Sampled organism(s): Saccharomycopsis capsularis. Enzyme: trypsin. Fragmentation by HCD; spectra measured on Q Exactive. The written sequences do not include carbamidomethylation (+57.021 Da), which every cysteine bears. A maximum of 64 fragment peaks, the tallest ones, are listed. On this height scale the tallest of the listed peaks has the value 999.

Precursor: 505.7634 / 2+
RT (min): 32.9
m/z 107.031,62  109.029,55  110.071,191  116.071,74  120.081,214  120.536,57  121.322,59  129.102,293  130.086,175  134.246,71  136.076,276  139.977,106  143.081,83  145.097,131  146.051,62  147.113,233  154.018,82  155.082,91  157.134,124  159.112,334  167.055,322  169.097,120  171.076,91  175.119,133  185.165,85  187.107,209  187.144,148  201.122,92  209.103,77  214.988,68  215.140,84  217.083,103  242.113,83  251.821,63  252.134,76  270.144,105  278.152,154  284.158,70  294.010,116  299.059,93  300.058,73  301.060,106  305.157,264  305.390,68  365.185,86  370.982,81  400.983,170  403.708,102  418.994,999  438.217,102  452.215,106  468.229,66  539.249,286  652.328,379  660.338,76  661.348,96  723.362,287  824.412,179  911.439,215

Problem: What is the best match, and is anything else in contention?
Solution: VSTALSSSMK [near certain, 99%]

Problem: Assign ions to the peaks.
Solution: y1 (147.113) | y2 (278.152) | y3 (365.185) | y4 (452.215) | y5 (539.249) | y6 (652.328) | y7 (723.362) | y8 (824.412) | y9 (911.439) | b2 (187.107) | y1-18 (129.102) | y1-17 (130.086) | y8-18^2+ (403.708) | b2-18 (169.097) | b3-18 (270.144) | a2 (159.112)

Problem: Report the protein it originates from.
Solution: Pyrimidine-specific carbamoyl phosphate synthase-aspartate carbamoyl transferase (DASC09_030610, A0AAV5QM84, Saccharomycopsis crataegensis), residues 792 to 801.